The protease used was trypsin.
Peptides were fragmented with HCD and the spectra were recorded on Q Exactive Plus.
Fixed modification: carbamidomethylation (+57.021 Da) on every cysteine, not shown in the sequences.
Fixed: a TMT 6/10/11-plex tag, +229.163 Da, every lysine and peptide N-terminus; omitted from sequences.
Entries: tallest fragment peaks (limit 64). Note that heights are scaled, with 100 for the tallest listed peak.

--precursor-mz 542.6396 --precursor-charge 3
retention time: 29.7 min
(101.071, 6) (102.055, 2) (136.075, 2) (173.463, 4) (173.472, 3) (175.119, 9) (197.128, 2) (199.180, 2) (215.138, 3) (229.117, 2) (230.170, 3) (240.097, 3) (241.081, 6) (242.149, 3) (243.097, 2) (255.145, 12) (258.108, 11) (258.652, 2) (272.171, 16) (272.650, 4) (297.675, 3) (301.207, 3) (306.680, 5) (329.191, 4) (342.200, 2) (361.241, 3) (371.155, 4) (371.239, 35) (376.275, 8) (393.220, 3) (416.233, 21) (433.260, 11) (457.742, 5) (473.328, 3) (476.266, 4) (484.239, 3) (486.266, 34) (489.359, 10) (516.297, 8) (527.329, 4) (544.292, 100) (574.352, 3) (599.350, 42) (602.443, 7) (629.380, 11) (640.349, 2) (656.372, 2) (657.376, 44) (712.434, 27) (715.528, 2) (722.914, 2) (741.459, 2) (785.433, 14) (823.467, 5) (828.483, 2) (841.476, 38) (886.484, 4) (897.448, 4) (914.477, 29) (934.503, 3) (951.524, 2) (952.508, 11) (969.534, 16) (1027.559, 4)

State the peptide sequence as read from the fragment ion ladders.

Precursor m/z = 542.6396, charge = 3+, neutral mass = 1624.897 Da.

y series read C-terminus first; origin at water plus a proton (19.018):
y1 175.119: +156.101 = R
y2 272.171: +97.052 = P
y3 371.239: +99.068 = V
y4 486.266: +115.027 = D
y5 599.350: +113.084 = L/I
y6 712.434: +113.084 = L/I
y7 841.476: +129.042 = E
y8 969.534: +128.058 = Q
Interval from the last y ion to the full peptide (MH+): 656.37 = residues not identified by this step

b series, read from the N-terminus, starting from a proton (1.007):
b1 301.207: +300.200 = A with the terminal +229.16
b2 416.233: +115.026 = D
b3 544.292: +128.059 = Q
b4 657.376: +113.084 = L/I
b5 785.433: +128.057 = Q
b6 914.477: +129.044 = E
b7 1027.559: +113.082 = L/I

Assigned peptide ADQIQELLDVPR, theoretical mass 1624.899 Da. Caveat: nothing in these steps tells L from I.

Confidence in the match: 0.99
Assigned peaks:
- imm. Q, 101.07
- imm. E, 102.06
- y_1, 175.12
- int VP, 197.13
- int LD, 229.12
- cleaved tag, 230.17
- int QE-18, 240.10
- int QI, 242.15
- y_2-17, 255.15
- int QE, 258.11
- y_2, 272.17
- b_1, 301.21
- int LLD, 342.20
- y_3, 371.24
- b_2, 416.23
- y_8-18^2, 476.27
- y_4, 486.27
- a_3, 516.30
- b_3, 544.29
- y_5, 599.35
- a_4, 629.38
- b_4-17, 640.35
- b_4, 657.38
- y_6, 712.43
- b_5, 785.43
- y_7-18, 823.47
- y_7, 841.48
- a_6, 886.48
- b_6-17, 897.45
- b_6, 914.48
- y_8-18, 951.52
- y_8-17, 952.51
- y_8, 969.53
- b_7, 1027.56